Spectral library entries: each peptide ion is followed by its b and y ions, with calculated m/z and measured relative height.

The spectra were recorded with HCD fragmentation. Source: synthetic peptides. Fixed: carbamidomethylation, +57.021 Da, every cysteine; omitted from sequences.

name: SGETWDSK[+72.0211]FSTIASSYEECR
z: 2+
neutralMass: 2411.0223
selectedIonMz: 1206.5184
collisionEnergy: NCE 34
| M/Z | Relative | ion |
| ----- | ----- | ----- |
| 145.061 | 298 | b2+ |
| 175.119 | 999 | y1+ |
| 274.103 | 606 | b3+ |
| 375.151 | 757 | b4+ |
| 561.230 | 198 | b5+ |
| 676.257 | 397 | b6+ |
| 963.405 | 272 | b8+ |

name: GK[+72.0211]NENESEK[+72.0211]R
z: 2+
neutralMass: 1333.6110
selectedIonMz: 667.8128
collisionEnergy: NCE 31
| M/Z | Relative | ion |
| ----- | ----- | ----- |
| 175.119 | 999 | y1+ |
| 258.145 | 799 | b2+ |
| 372.188 | 280 | b3+ |
| 375.235 | 190 | y2+ |
| 417.701 | 42 | y6++ |
| 501.230 | 32 | b4+ |
| 504.278 | 44 | y3+ |
| 591.310 | 278 | y4+ |
| 720.352 | 325 | y5+ |
| 834.395 | 281 | y6+ |
| 963.438 | 173 | y7+ |
| 1077.481 | 760 | y8+ |
| 1160.507 | 74 | b9+ |

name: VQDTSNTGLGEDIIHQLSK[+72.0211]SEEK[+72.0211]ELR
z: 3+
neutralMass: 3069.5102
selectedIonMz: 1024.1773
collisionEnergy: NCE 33
| M/Z | Relative | ion |
| ----- | ----- | ----- |
| 175.119 | 672 | y1+ |
| 228.134 | 999 | b2+ |
| 288.203 | 324 | y2+ |
| 343.161 | 555 | b3+ |
| 417.246 | 173 | y3+ |
| 444.209 | 137 | b4+ |
| 617.362 | 240 | y4+ |
| 746.404 | 253 | y5+ |
| 814.418 | 878 | y12++ |
| 870.960 | 144 | y13++ |
| 875.447 | 192 | y6+ |
| 927.502 | 124 | y14++ |
| 962.479 | 546 | y7+ |
| 985.015 | 134 | y15++ |
| 1078.047 | 441 | y17++ |
| 1134.589 | 255 | y18++ |
| 1162.595 | 411 | y8+ |
| 1163.100 | 663 | y19++ |
| 1213.624 | 485 | y20++ |
| 1249.627 | 974 | y9+ |
| 1270.646 | 291 | y21++ |
| 1314.162 | 400 | y22++ |
| 1362.711 | 853 | y10+ |
| 1364.685 | 517 | y23++ |
| 1422.199 | 608 | y24++ |
| 1627.829 | 986 | y12+ |
| 1740.913 | 322 | y13+ |

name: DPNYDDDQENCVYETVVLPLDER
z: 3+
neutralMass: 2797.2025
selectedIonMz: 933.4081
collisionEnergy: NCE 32
| M/Z | Relative | ion |
| ----- | ----- | ----- |
| 175.119 | 346 | y1+ |
| 213.087 | 240 | b2+ |
| 304.162 | 506 | y2+ |
| 419.188 | 95 | y3+ |
| 490.193 | 761 | b4+ |
| 605.220 | 418 | b5+ |
| 629.325 | 634 | y5+ |
| 720.247 | 122 | b6+ |
| 742.409 | 931 | y6+ |
| 841.478 | 999 | y7+ |
| 940.546 | 80 | y8+ |
| 1041.594 | 139 | y9+ |
| 1092.375 | 272 | b9+ |
| 1333.700 | 850 | y11+ |

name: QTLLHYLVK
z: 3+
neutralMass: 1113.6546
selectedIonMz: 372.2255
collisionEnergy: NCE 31
| M/Z | Relative | ion |
| ----- | ----- | ----- |
| 147.113 | 999 | y1+ |
| 180.136 | 2 | y3++ |
| 230.114 | 36 | b2+ |
| 246.181 | 450 | y2+ |
| 261.668 | 25 | y4++ |
| 330.197 | 789 | y5++ |
| 343.198 | 27 | b3+ |
| 359.265 | 221 | y3+ |
| 378.706 | 19 | b6++ |
| 386.739 | 743 | y6++ |
| 435.248 | 7 | b7++ |
| 443.281 | 373 | y7++ |
| 456.282 | 48 | b4+ |
| 484.782 | 22 | b8++ |
| 493.805 | 114 | y8++ |
| 522.329 | 637 | y4+ |
| 593.341 | 15 | b5+ |
| 659.388 | 527 | y5+ |
| 756.404 | 13 | b6+ |
| 772.472 | 233 | y6+ |
| 885.556 | 4 | y7+ |

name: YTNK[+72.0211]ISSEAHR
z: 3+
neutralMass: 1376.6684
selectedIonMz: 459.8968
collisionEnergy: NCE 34
| M/Z | Relative | ion |
| ----- | ----- | ----- |
| 156.593 | 16 | y2++ |
| 175.119 | 708 | y1+ |
| 192.111 | 31 | y3++ |
| 265.118 | 78 | b2+ |
| 290.142 | 21 | b4++ |
| 300.148 | 36 | y5++ |
| 312.178 | 119 | y2+ |
| 343.664 | 76 | y6++ |
| 379.161 | 28 | b3+ |
| 383.215 | 277 | y3+ |
| 500.265 | 67 | y8++ |
| 512.258 | 202 | y4+ |
| 557.286 | 43 | y9++ |
| 579.277 | 166 | b4+ |
| 599.290 | 347 | y5+ |
| 686.322 | 999 | y6+ |
| 692.361 | 25 | b5+ |
| 799.406 | 393 | y7+ |
| 999.522 | 58 | y8+ |

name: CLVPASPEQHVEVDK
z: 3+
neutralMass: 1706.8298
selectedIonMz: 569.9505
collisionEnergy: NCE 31
| M/Z | Relative | ion |
| ----- | ----- | ----- |
| 147.113 | 238 | y1+ |
| 262.140 | 183 | y2+ |
| 274.122 | 999 | b2+ |
| 361.208 | 98 | y3+ |
| 363.693 | 11 | y6++ |
| 373.190 | 440 | b3+ |
| 490.251 | 75 | y4+ |
| 540.770 | 175 | y9++ |
| 584.286 | 313 | y10++ |
| 589.319 | 82 | y5+ |
| 619.804 | 108 | y11++ |
| 628.312 | 6 | b6+ |
| 668.331 | 615 | y12++ |
| 717.865 | 122 | y13++ |
| 726.378 | 103 | y6+ |
| 854.437 | 93 | y7+ |
| 982.466 | 3 | b9+ |
| 983.479 | 57 | y8+ |
| 1080.532 | 247 | y9+ |
| 1167.564 | 106 | y10+ |
| 1238.601 | 66 | y11+ |
| 1335.654 | 6 | y12+ |